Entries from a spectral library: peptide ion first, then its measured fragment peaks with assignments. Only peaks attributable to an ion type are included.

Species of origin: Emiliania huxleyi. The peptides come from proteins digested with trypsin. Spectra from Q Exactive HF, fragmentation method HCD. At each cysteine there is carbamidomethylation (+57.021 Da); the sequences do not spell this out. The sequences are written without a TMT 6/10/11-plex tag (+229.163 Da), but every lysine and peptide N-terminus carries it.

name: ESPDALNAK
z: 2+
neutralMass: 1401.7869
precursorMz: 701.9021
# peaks
230.170, 1.00 (intact tag)
284.124, 0.03 (PDA internal)
331.218, 0.15 (a1)
359.213, 0.25 (b1)
376.276, 0.37 (y1)
418.250, 0.26 (a2)
446.245, 0.12 (b2)
447.313, 0.09 (y2)
561.356, 0.07 (y3)
658.325, 0.16 (b4)
674.440, 0.03 (y4)
729.362, 0.04 (b5)
745.477, 0.08 (y5)
842.448, 0.02 (b6)
957.557, 0.05 (y7)
Assignment confidence: near certain

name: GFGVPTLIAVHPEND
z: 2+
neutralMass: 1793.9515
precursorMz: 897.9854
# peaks
102.055, 0.07 (imm E)
110.072, 0.48 (imm H)
120.081, 0.31 (imm F)
230.170, 1.00 (intact tag)
231.061, 0.09 (y2-NH3)
248.088, 0.09 (y2)
287.192, 0.11 (b1)
341.146, 0.15 (PEN internal)
406.265, 0.08 (a2)
434.261, 0.09 (b2)
457.156, 0.05 (y4-NH3)
474.184, 0.12 (y4)
491.282, 0.32 (b3)
562.356, 0.29 (a4)
590.350, 0.54 (b4)
593.232, 0.08 (y5-H2O)
770.440, 0.09 (b6-H2O)
788.453, 0.10 (b6)
901.535, 0.21 (b7)
1014.618, 0.09 (b8)
1085.656, 0.10 (b9)
Assignment confidence: near certain

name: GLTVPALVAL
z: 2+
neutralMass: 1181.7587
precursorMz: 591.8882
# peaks
132.102, 0.17 (y1)
141.102, 0.12 (PA-CO internal)
143.118, 0.10 (VA-CO internal)
169.097, 0.27 (PA internal)
171.113, 0.10 (VA internal)
185.165, 0.06 (LV-CO internal)
203.139, 0.16 (y2)
213.160, 0.04 (LV internal)
230.170, 0.27 (intact tag)
259.197, 0.01 (a1)
282.182, 0.10 (PAL internal)
287.192, 0.05 (b1)
372.281, 0.04 (a2)
400.276, 0.13 (b2)
473.329, 0.04 (a3)
483.313, 0.13 (b3-H2O)
501.324, 0.33 (b3)
572.397, 0.11 (a4)
582.382, 0.15 (b4-H2O)
600.392, 1.00 (b4)
697.446, 0.04 (b5)
740.487, 0.07 (a6)
768.482, 0.53 (b6)
853.571, 0.04 (a7)
881.567, 0.14 (b7)
Assignment confidence: near certain

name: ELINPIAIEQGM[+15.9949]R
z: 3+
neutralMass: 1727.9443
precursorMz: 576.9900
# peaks
157.134, 0.09 (IA-CO internal)
158.093, 0.06 (y1-NH3)
175.119, 0.15 (y1)
183.149, 0.56 (PI-CO internal)
185.129, 0.03 (IA internal)
211.144, 0.07 (PI internal)
228.135, 0.04 (IN internal)
230.170, 0.49 (intact tag)
282.181, 0.05 (PIA internal)
315.178, 0.09 (y3-CH4SO)
331.218, 0.09 (a1)
359.213, 0.41 (b1)
379.176, 0.04 (y3)
443.236, 0.17 (y4-CH4SO)
444.302, 0.11 (a2)
454.286, 0.03 (b2-H2O)
472.297, 0.69 (b2)
507.235, 0.05 (y4)
557.386, 0.06 (a3)
572.279, 0.15 (y5-CH4SO)
585.381, 0.50 (b3)
636.277, 0.05 (y5)
671.429, 0.08 (a4)
685.363, 0.11 (y6-CH4SO)
699.424, 1.00 (b4)
756.400, 0.28 (y7-CH4SO)
820.398, 0.04 (y7)
Assignment confidence: near certain

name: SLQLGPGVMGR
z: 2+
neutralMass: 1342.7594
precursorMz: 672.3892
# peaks
112.087, 0.03 (imm R-NH3)
158.093, 0.09 (y1-NH3)
175.119, 0.19 (y1)
230.171, 1.00 (intact tag)
232.141, 0.04 (y2)
289.208, 0.07 (a1)
317.203, 0.18 (b1)
402.292, 0.05 (a2)
430.287, 0.08 (b2)
530.350, 0.03 (a3)
558.345, 0.16 (b3)
616.325, 0.03 (y6)
728.451, 0.06 (b5)
882.526, 0.04 (b7)
Assignment confidence: near certain